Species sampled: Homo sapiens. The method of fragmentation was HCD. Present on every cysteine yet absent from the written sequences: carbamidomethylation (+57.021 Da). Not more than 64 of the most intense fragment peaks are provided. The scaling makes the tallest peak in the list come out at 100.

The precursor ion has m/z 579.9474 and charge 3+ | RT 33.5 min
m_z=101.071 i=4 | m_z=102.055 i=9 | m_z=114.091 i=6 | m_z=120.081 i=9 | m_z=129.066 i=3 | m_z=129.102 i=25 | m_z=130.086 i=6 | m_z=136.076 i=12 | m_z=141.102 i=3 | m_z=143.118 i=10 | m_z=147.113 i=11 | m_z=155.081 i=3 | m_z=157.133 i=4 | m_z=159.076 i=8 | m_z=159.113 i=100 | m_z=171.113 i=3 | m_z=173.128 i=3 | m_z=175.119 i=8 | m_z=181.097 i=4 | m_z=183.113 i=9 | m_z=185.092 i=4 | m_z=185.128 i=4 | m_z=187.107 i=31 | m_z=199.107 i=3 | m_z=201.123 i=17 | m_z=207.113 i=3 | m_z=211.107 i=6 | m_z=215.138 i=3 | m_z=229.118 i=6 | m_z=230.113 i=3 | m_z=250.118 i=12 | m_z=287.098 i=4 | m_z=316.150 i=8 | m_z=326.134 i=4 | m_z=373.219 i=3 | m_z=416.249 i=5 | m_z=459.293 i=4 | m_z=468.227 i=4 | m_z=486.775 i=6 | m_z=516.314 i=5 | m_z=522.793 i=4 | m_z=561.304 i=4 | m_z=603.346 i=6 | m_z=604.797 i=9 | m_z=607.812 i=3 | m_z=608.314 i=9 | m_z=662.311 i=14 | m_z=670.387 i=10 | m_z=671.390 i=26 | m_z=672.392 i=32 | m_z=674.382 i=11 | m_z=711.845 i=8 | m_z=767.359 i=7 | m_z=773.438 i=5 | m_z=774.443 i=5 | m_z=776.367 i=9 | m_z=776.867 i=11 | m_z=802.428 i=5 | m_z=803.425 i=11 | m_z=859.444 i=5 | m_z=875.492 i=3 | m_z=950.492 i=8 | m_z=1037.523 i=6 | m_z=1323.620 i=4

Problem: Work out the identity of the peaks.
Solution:
147.113  y1
459.293  y4
516.314  y5
603.346  y6
674.382  y7
803.425  y8
950.492  y9
1037.523  y10
604.797  y12^2+
1323.620  y13
662.311  y13^2+
711.845  y14^2+
776.367  y15^2+
187.107  b2
316.150  b3
129.102  y1-18
130.086  y1-17
767.359  y15-18^2+
159.113  a2
155.081  GP internal
159.076  AS internal
185.092  PS internal
201.123  VE-28 internal
211.107  VE-18 internal
229.118  VE internal
287.098  DGN internal
102.055  imm E
120.081  imm F
776.867  y15^2+ iso1

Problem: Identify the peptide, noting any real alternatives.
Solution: SVEVDGNSFEASGPSKK
Certainty: 99%
Other possibilities: -

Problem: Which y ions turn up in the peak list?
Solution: y1, y4, y5, y6, y7, y8, y9, y10, y12, y13, y14 and y15.

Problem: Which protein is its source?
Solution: Interleukin enhancer-binding factor 3 (ILF3, Q12906), residues 435 to 451.

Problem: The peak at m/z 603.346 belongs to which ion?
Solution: At m/z 603.346: y6, corresponding to the last 6 residues (SGPSKK), charge 1+.